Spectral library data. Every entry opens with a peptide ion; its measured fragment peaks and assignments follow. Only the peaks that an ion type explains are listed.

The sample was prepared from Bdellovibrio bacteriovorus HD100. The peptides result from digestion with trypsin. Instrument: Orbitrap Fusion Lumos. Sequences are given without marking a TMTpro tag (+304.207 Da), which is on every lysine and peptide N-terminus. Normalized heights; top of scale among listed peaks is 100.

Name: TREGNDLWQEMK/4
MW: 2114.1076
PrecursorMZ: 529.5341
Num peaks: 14
159.09 22 W immonium
291.68 2 y2++
305.21 3 cleaved tag
411.23 4 y4-H2O++
451.32 40 y1
489.25 100 b6++
545.79 46 b7++
582.36 22 y2
638.83 20 b8++
702.86 10 b9++
711.40 10 y3
822.44 2 y4-NH3
977.50 5 b6
1090.58 4 b7
How sure: 0.99

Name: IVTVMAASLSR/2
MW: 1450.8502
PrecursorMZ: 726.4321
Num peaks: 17
245.12 9 y2-NH3
305.21 54 cleaved tag
390.30 41 a1
418.30 90 b1
462.27 9 y4
517.37 30 b2
604.34 15 y6
618.41 19 b3
717.49 37 b4
735.39 16 y7
830.52 6 b5-H2O
834.45 19 y8
848.52 23 b5
919.56 14 b6
935.49 46 y9
990.59 15 b7
1034.56 100 y10
How sure: 0.99

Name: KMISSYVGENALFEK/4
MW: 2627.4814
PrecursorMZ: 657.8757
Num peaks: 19
120.08 26 F immonium
301.11 8 internal GEN
305.22 11 cleaved tag
364.22 8 y3++
372.15 6 internal GENA
434.78 7 b2++
451.32 60 y1
491.32 6 b3++
569.35 14 b5-H2O++
578.36 55 b5++
580.36 65 y2
650.88 16 b6-H2O++
659.89 100 b6++
709.42 73 b7++
727.43 70 y3
737.93 48 b8++
802.45 88 b9++
859.48 46 b10++
894.99 49 b11++
How sure: 0.99

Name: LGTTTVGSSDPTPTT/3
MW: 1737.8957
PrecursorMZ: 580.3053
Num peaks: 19
203.10 8 y2-H2O
221.11 21 y2
300.16 25 y3-H2O
305.21 20 cleaved tag
318.17 100 y3
418.30 53 b1
475.32 46 b2
558.36 21 b3-H2O
576.37 60 b3
659.40 46 b4-H2O
677.42 52 b4
760.45 100 b5-H2O
778.46 73 b5
859.52 10 b6-H2O
877.53 14 b6
934.55 9 b7
1021.59 5 b8
1205.63 5 b10-H2O
1223.65 17 b10
How sure: 0.99

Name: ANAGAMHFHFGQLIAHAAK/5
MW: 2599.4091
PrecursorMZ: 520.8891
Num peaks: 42
110.07 73 H immonium
120.08 23 F immonium
209.10 13 internal AH
257.14 9 internal HF-CO
269.11 6 internal MH
280.14 5 internal AHA
285.13 17 internal HF
305.21 24 cleaved tag
333.16 5 internal FGQ
348.26 9 a1
365.73 27 y4++
376.25 51 b1
401.25 11 y5++
451.32 39 y1
457.79 6 y6++
462.30 7 a2
479.25 14 b7++
490.29 100 b2
514.33 7 y7++
525.26 19 b12+++
552.78 8 b8++
593.39 62 y3
601.32 8 b4-NH3
606.87 12 y9++
618.35 22 b4
621.31 11 b9++
672.36 7 b5-NH3
680.41 9 y10++
689.39 17 b5
723.35 8 b11++
730.45 19 y4
748.93 12 y11++
778.87 7 b12-NH3++
787.39 15 b12++
801.49 17 y5
803.41 5 b6-NH3
820.43 12 b6
822.47 8 y12++
843.93 8 b13++
914.57 3 y6
957.49 2 b7
1104.55 2 b8
How sure: 0.99